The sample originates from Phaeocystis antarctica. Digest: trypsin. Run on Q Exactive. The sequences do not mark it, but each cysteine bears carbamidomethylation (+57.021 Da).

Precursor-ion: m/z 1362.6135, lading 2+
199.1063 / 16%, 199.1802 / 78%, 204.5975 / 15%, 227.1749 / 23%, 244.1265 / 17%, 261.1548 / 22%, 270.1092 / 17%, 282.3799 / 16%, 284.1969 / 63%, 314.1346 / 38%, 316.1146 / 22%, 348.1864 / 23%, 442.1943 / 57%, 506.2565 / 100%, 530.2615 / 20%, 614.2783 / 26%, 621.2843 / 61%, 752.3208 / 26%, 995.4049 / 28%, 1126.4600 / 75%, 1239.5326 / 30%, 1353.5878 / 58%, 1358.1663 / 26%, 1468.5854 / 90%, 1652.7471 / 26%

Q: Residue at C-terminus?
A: It is lysine (K).

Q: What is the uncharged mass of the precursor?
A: 2723.212 Da, obtained as 2 × (m/z − 1.00728).

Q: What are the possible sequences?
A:
* ILGMDPTDQTAIDNLMNEMDGTSNK 99%

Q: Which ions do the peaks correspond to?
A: 261.1548 (y(2)); 348.1864 (y(3)); 506.2565 (y(5)); 621.2843 (y(6)); 752.3208 (y(7)); 995.4049 (y(9)); 1126.4600 (y(10)); 1239.5326 (y(11)); 1353.5878 (y(12)); 1468.5854 (y(13)); 1652.7471 (y(15)); 227.1749 (b(2)); 284.1969 (b(3)); 530.2615 (b(5)); 244.1265 (y(2)-17); 199.1802 (a(2)); 199.1063 (int. PT); 314.1346 (int. DPT); 442.1943 (int. PTDQ); 614.2783 (int. PTDQTA)

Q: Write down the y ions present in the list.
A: y2, y3, y5, y6, y7, y9, y10, y11, y12, y13 and y15.

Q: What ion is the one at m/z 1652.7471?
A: The peak at m/z 1652.7471 is the ion y(15), which here means the last 15 residues (AIDNLMNEMDGTSNK), charge 1+.